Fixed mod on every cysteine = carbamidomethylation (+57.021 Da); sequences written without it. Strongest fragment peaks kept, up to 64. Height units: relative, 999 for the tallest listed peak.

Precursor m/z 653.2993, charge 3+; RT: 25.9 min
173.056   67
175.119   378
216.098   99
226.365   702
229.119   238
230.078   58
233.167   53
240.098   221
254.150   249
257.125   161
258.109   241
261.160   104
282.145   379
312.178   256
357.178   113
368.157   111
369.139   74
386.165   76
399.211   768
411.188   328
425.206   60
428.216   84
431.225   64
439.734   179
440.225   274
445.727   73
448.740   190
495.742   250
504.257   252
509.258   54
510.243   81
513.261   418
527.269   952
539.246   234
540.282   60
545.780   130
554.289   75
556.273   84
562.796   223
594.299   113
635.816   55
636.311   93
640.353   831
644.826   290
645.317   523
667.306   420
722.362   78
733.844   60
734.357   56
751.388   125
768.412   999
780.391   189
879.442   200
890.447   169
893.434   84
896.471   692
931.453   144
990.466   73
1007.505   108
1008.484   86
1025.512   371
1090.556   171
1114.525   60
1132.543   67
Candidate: (+43.01)-EGYVSHHNTPAQSFANR, 40%
Precursor neutral mass: 1956.876 Da
Peak annotations:
- 173.056: b1
- 175.119: y1
- 230.078: b2
- 445.727: y8++
- 594.299: y5
- 722.362: y6
- 733.844: y13++
- 890.447: y8
- 893.434: y16++

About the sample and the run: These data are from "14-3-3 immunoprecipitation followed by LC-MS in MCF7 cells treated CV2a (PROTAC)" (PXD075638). Taxon: Homo sapiens. The study tests whether a molecular glue-based PROTAC (CV2a), linking a 14-3-3/ERα stabilizer to a VHL ligand, stabilizes the 14-3-3/ERα complex in cells. MCF7 cells were treated with vehicle (DMSO) or 10 µM CV2a for 6 or 24 h, and endogenous 14-3-3 was immunoprecipitated and its interactors were profiled by label-free LC-MS/MS. The sample: strain: MCF7; material: cells; extract: pan-14-3-3 immunoprecipitation. The protease used was trypsin. Fragment spectra were generated by HCD and measured on Orbitrap Exploris 480.